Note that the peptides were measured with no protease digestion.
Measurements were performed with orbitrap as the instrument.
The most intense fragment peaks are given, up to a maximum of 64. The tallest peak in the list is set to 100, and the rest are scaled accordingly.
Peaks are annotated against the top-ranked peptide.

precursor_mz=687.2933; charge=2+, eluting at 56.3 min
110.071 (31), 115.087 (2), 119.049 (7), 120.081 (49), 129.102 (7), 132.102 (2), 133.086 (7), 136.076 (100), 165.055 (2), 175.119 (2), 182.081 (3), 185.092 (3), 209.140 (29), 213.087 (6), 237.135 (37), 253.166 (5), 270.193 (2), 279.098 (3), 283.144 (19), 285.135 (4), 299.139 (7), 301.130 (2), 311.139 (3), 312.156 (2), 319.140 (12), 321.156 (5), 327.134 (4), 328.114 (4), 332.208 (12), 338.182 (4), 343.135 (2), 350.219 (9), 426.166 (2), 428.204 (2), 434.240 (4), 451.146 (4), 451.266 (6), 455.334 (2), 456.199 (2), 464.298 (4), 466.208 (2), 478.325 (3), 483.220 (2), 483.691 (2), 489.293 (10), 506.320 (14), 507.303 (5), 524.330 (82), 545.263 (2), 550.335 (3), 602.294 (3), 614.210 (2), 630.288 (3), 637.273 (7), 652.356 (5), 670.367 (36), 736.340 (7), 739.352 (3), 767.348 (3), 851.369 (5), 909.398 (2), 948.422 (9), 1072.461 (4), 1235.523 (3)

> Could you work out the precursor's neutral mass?
The m/z less the proton mass (1.00728), all multiplied by 2, is 1372.572 Da.

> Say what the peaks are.
182.081 y(1) +Y, 319.140 y(2) +H, 466.208 y(3) +F, 637.273 y(5) +GN, 736.340 y(6) +V, 851.369 y(7) +D, 948.422 y(8) +P, 311.139 b(2) +FY, 426.166 b(3) +D, 301.130 y(2)-H2O, 283.144 a(2), 312.156 internal-PDV, 328.114 internal-DPD, 456.199 internal-GNFH, 483.220 internal-PDVGN, 630.288 internal-PDVGNF, 110.071 immonium H, 120.081 immonium F, 136.076 immonium Y

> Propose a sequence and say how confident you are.
FYDPDVGNFHY
Confidence in the match: 99%
Alternatives: nothing close